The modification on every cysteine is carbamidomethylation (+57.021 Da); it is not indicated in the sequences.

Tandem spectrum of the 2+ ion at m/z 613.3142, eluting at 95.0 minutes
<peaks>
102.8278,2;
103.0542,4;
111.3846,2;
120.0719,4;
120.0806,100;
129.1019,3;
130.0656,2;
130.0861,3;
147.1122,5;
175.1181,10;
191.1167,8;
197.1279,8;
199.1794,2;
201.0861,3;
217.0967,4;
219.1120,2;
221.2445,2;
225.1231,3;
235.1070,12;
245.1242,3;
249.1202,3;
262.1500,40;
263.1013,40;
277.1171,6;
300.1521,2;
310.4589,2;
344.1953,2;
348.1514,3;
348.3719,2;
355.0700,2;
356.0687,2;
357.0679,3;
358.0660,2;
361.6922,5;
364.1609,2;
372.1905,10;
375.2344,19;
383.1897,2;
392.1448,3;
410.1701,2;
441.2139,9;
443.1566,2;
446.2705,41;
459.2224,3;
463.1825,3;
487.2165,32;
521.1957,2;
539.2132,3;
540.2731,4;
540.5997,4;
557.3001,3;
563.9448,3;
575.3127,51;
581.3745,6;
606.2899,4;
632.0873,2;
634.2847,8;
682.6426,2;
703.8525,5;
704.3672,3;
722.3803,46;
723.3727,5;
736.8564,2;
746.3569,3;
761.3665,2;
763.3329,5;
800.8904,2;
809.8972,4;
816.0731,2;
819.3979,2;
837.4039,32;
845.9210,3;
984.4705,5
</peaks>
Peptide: QIFDFEAISR
P(correct): 99%
Theoretical neutral mass: 1224.6139 Da; Matched intensity: 78%; Bond coverage: 8 of 9; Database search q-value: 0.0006; Neutral mass: 1224.614 Da
Marked peaks: 120.08 Imm-F; 175.12 y1; 201.09 EA internal; 225.12 b2-NH3; 235.11 FD-CO internal; 245.12 y2-NH3; 249.12 FE-CO internal; 262.15 y2; 263.10 FD internal; 277.12 FE internal; 348.15 FEA internal; 361.69 y6 2+; 372.19 b3-NH3; 375.23 y3; 392.14 DFE internal; 410.17 FDF internal; 446.27 y4; 463.18 DFEA internal; 487.22 b4-NH3; 539.21 FDFE internal; 540.27 y9-H2O 2+; 557.30 y5-H2O; 575.31 y5; 634.28 b5-NH3; 704.37 y6-H2O; 722.38 y6; 763.33 b6-NH3; 819.40 y7-H2O; 837.40 y7; 984.47 y8

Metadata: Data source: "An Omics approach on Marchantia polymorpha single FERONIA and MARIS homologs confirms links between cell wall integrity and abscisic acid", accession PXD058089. Organism(s): Marchantia polymorpha. The sample: run type: fraction series; material: thallus with rhizoids; pooled conditions: Tak-1, Tak-2, Mpfer-1, Mpmri-1; extract: strong cation exchange fractionation; fraction: SCX fraction 5. Protein digestion was performed with trypsin. How were the spectra acquired? On Q Exactive Plus, using HCD.